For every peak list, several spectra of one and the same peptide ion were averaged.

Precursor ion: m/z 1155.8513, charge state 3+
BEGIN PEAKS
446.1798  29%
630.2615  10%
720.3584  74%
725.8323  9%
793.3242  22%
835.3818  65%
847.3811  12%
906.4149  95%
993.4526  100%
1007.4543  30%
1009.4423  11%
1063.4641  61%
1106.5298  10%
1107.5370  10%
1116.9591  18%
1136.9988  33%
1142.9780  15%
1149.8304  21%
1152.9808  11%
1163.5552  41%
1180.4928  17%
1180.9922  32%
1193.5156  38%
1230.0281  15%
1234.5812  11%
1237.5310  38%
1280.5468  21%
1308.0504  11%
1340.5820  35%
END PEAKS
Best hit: SEQTPSYLTGEFPGDYGWDTAGLSADPETFAR - 0.90
Mods: none; Elemental formula: C154H217N37O55; Backbone bonds with an ion: 15 of 31
Peak annotations:
993.4526	y9
906.4149	b8
720.3584	y6
835.3818	y7
1063.4641	y20^2
1163.5552	y11
1193.5156	b11
1340.5820	b12
1136.9988	y21^2
1007.4543	b9
446.1798	b4
793.3242	b7
1280.5468	y24^2
1149.8304	p-18^3
1230.0281	y23^2
847.3811	y16^2
1234.5812	y12
630.2615	b6
1107.5370	y10 13C
1106.5298	y10
725.8323	y14^2

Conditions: The sample was taken from Zea mays. Acquired with CID fragmentation.